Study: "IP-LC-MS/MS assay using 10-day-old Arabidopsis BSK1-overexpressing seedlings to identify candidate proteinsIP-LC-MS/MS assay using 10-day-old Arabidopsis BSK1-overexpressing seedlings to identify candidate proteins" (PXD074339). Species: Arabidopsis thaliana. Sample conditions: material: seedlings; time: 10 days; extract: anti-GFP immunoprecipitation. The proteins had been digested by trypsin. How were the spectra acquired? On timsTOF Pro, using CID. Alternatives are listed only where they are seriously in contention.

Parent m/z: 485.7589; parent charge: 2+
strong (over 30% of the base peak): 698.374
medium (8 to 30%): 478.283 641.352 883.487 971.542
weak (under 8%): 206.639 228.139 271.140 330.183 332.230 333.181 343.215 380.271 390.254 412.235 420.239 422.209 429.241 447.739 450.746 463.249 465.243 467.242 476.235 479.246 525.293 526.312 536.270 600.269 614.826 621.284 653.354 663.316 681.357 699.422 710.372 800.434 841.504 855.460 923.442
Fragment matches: 478.283 is y4, 641.352 is y5 +Y, 698.374 is y6 +G, 883.487 is y7 +K[Carbamidomethyl], 330.183 is b3 +SK[Carbamidomethyl]G
Best candidate: SK[Carbamidomethyl]GYGFVR
Assignment confidence: fair
Competing matches: [Carbamidomethyl]-SKGYGFVR (speculative)
The doubt is over which residue is modified.